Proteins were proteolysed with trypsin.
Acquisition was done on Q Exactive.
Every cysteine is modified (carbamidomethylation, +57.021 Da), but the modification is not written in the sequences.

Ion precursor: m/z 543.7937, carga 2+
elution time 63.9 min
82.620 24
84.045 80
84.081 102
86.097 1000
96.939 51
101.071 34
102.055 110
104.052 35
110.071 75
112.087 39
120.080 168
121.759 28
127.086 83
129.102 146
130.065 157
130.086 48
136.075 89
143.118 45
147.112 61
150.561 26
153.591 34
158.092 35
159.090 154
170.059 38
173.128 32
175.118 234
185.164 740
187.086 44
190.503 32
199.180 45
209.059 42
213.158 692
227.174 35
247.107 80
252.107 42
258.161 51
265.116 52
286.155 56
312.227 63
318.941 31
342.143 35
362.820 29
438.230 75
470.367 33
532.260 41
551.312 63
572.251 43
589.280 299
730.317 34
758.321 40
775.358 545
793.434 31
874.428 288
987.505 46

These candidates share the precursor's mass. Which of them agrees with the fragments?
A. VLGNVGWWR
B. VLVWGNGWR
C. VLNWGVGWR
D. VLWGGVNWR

B - VLVWGNGWR. b and y ions matched: 4 for A, 8 for B, 4 for C and 4 for D.

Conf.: very high
Ion assignments: 86.097 = imm(L/I); 112.087 = imm(R-NH3); 158.092 = y1-NH3; 159.090 = imm(W); 175.118 = y1; 185.164 = a2; 213.158 = b2; 286.155 = VW internal; 312.227 = b3; 532.260 = y4; 572.251 = y5-NH3; 589.280 = y5; 775.358 = y6; 874.428 = y7; 987.505 = y8